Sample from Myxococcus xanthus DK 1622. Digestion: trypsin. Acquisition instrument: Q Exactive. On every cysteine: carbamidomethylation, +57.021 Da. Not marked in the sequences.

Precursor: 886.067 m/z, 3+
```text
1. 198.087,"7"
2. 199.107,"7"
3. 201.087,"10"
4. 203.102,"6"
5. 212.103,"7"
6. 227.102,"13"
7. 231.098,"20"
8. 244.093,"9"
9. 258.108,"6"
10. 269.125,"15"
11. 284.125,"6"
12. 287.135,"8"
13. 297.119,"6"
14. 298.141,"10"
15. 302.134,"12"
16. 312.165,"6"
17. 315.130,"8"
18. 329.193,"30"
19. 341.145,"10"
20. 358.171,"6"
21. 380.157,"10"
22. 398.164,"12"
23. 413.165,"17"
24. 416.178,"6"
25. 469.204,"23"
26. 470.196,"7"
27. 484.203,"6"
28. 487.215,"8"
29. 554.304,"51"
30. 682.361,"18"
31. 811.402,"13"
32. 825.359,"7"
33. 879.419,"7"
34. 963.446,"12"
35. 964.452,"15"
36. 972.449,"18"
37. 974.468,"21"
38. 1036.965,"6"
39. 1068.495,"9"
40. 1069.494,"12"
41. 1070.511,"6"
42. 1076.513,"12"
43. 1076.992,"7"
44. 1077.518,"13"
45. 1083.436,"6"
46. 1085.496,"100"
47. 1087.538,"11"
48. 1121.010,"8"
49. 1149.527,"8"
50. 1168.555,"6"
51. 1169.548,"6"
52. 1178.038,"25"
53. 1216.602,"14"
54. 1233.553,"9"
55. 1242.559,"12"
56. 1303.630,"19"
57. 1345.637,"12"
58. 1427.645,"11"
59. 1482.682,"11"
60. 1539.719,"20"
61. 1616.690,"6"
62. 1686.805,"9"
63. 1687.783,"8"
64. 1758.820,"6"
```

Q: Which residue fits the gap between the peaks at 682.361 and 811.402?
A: Spacing 129.041 -> glutamate (E), residue mass 129.043.

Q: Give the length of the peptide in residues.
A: 25 residues in total.

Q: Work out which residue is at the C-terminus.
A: It is arginine (R).

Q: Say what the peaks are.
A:
int(PE-CO): 199.107
int(AE): 201.087
int(PE): 227.102
int(EGG): 244.093
int(EQ): 258.108
b3-H2O: 284.125
int(APE): 298.141
b3: 302.134
y3-NH3: 312.165
int(AEGG): 315.130
y3: 329.193
b4-H2O: 341.145
b5-H2O: 398.164
int(PEAD): 413.165
b5: 416.178
b6-H2O: 469.204
int(PEADA): 484.203
b6: 487.215
y5: 554.304
y6: 682.361
y7: 811.402
y15 2+: 879.419
y17-H2O 2+: 963.446
y17 2+: 972.449
y8: 974.468
y18 2+: 1036.965
y9-NH3: 1070.511
y19-NH3 2+: 1076.992
y19 2+: 1085.496
y9: 1087.538
y20 2+: 1121.010
y21 2+: 1149.527
y22 2+: 1178.038
y10: 1216.602
y23-H2O 2+: 1233.553
y23 2+: 1242.559
y11: 1345.637
y12: 1482.682
y13: 1539.719
y14: 1686.805

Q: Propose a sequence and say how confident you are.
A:
* TAEGGAPEADAFGHEELYEQPQPGR (prob. 0.99)

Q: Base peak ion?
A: The peak at m/z 1085.496 comes from y19 2+, that is, the last 19 residues (PEADAFGHEELYEQPQPGR), charge 2+.

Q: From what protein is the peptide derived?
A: LnmK N-terminal domain-containing protein (MXAN_3947, Q1D5E6), residues 114 to 138.

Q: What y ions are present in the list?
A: y3, y5, y6, y7, y8, y9, y10, y11, y12, y13, y14, y15, y17, y18, y19, y20, y21, y22 and y23.